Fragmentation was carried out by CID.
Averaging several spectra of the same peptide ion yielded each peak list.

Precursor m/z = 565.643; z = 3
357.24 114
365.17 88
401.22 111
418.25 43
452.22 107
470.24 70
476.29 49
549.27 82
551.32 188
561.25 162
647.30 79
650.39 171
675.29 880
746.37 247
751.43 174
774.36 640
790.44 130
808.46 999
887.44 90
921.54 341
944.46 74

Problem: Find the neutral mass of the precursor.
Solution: 1693.907 Da, i.e. (m/z − 1.00728) × 3.

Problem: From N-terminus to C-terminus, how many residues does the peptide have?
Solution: Residues: 15.

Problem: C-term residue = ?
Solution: K, lysine.

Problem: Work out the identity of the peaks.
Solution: 357.24 = y3 | 551.32 = y5 | 650.39 = y6 | 751.43 = y7 | 808.46 = y8 | 921.54 = y9 | 401.22 = b3 | 561.25 = b4 | 675.29 = b5 | 774.36 = b6 | 887.44 = b7 | 944.46 = b8 | 476.29 = y4-H2O | 790.44 = y8-H2O | 647.30 = a5 | 746.37 = a6

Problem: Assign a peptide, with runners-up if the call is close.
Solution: RPFC(cam)NVLGTVGHPIK - 0.99

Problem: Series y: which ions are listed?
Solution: y3, y5, y6, y7, y8 and y9.

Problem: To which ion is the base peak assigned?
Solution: You are looking at y8 at m/z 808.46, which corresponds to the last 8 residues (GTVGHPIK), charge 1+.

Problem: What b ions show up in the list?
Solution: b3, b4, b5, b6, b7 and b8.